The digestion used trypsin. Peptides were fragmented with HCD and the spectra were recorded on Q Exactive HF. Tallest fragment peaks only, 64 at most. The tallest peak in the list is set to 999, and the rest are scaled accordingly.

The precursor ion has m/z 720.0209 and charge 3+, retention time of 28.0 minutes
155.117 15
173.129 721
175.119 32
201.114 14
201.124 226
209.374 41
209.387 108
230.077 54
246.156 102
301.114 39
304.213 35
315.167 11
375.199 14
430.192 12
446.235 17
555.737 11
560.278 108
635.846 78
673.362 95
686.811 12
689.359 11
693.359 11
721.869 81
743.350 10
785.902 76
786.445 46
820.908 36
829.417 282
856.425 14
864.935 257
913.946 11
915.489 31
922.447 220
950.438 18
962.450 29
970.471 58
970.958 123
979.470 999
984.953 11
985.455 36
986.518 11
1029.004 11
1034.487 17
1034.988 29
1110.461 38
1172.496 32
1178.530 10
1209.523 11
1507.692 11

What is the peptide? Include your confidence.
{"TVNDASQGDRQAELINAEAR": "99%"}

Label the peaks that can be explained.
175.119 is y1, 246.156 is y2, 375.199 is y3, 446.235 is y4, 560.278 is y5, 673.362 is y6, 786.445 is y7, 915.489 is y8, 986.518 is y9, 635.846 is y11++, 693.359 is y12++, 721.869 is y13++, 785.902 is y14++, 829.417 is y15++, 864.935 is y16++, 922.447 is y17++, 979.470 is y18++, 1029.004 is y19++, 201.124 is b2, 315.167 is b3, 430.192 is b4, 686.811 is b13++, 743.350 is b14++, 820.908 is y15-NH3++, 856.425 is y16-NH3++, 970.471 is y18-H2O++, 970.958 is y18-NH3++, 173.129 is a2, 230.077 is internal-ND, 301.114 is internal-NDA